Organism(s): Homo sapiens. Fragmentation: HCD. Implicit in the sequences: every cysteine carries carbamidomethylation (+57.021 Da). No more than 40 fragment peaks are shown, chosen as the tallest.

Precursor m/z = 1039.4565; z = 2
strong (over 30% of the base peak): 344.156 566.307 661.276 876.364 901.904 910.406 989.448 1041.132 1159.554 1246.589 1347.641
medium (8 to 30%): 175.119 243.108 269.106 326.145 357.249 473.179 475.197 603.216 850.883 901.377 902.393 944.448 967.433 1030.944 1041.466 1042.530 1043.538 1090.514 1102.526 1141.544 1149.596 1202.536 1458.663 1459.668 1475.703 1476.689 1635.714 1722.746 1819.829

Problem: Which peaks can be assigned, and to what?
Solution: 269.106 (int MH), 326.145 (y3-H2O), 344.156 (y3), 473.179 (int PSCQ), 475.197 (y4), 603.216 (b6), 661.276 (y5), 876.364 (y7), 901.904 (y16-NH3++), 910.406 (y16++), 967.433 (y17++), 989.448 (y8), 1030.944 (prec-NH3++), 1102.526 (y9), 1141.544 (y10-H2O), 1159.554 (y10), 1202.536 (b12), 1246.589 (y11), 1347.641 (y12), 1458.663 (y13-NH3), 1459.668 (y13-NH3 iso1), 1475.703 (y13), 1635.714 (y14), 1722.746 (y15), 1819.829 (y16)

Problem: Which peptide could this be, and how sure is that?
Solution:
1. GSNPSCQTSGLLSQWMHST (confidence 99%)

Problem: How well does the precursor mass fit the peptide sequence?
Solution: -0.4 ppm, based on a calculated m/z of 1039.4569.

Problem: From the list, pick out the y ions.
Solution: y3, y4, y5, y7, y8, y9, y10, y11, y12, y13, y14, y15, y16 and y17.